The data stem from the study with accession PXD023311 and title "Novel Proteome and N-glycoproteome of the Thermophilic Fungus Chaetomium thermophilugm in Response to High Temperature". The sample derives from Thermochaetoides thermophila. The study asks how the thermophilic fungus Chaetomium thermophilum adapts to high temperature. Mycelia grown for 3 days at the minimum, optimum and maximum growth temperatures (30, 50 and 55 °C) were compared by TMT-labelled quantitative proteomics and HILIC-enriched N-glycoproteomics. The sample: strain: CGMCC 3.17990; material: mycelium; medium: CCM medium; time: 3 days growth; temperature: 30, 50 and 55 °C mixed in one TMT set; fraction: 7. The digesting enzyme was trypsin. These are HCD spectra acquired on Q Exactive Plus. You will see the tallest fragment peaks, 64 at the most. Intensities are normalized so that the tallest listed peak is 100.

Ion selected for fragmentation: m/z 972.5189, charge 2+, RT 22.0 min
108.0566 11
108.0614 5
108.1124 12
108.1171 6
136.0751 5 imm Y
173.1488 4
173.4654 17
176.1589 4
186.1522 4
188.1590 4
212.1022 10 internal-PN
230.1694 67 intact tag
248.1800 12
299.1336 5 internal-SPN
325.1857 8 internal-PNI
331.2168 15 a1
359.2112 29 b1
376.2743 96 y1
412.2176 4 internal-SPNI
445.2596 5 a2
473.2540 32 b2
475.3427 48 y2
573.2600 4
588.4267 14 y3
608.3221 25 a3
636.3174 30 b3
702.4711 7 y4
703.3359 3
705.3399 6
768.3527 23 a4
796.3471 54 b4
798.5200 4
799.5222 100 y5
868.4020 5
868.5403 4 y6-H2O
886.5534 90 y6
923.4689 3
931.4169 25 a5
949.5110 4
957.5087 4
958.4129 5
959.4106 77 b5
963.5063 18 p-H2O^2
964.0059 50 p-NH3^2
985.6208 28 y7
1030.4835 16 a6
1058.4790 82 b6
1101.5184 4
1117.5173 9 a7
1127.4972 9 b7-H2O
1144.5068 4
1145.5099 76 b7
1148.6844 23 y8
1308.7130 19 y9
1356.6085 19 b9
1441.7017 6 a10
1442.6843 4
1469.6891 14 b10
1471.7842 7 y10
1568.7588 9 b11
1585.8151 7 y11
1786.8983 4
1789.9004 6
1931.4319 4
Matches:
1. [+229.1629]-ENYC[+57.0215]YVSPNIVK[+229.1629] (confidence 99%)
Elemental formula: C82[13C]8H140N18[15N]2O25S; Mass error: +0.2 ppm; Matched intensity: 89%; From protein: Actin-related protein 3 (CTHT_0004610, G0RXX3)